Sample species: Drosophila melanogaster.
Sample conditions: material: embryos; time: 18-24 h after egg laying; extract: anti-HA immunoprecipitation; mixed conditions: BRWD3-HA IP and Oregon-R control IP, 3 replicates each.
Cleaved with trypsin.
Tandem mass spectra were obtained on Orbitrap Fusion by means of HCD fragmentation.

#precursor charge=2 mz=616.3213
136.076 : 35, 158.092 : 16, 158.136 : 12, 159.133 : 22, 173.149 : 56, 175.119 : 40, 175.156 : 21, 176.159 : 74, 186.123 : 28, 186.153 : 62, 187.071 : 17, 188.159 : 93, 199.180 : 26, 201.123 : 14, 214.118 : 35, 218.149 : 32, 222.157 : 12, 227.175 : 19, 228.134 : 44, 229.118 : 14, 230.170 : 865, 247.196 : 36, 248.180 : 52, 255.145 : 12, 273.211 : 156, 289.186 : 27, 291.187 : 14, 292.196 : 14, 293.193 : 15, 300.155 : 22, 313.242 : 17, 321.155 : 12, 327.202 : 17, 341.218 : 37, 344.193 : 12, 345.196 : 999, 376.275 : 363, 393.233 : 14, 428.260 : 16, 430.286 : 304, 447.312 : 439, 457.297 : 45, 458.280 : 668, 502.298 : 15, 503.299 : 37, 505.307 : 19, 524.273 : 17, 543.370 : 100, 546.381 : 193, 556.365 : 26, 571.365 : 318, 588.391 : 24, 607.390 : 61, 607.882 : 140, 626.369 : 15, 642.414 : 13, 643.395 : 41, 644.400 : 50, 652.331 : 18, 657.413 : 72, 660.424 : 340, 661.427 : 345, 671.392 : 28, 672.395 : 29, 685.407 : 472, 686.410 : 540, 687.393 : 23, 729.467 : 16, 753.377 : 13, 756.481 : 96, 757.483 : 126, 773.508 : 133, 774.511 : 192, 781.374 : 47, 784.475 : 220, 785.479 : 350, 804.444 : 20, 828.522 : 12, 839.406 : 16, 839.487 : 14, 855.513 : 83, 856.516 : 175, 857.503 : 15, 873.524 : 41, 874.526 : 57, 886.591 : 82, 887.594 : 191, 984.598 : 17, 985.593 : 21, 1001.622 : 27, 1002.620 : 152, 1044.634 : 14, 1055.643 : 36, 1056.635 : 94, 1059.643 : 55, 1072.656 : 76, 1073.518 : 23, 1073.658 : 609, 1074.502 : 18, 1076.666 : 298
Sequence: (tmt)-YMQELYR
Estimated probability: 90%
Next best: -
Theoretical neutral mass: 1230.6270 Da
Precursor mass error: +0.9 ppm
Backbone bonds with an ion: 5 of 6
Protein match: Large ribosomal subunit protein eL15 (RpL15, O17445)
Protein positions: 6-12
Observed mass: 1230.628 Da
Matched peaks: 230.170: whole tag | 781.374: b4 | 175.119: y1 | 136.076: Y immonium | 652.331: b3 | 524.273: b2 | 158.092: y1-NH3 | 839.406: y6 | 393.233: b1 | 753.377: a4 | 321.155: y2-NH3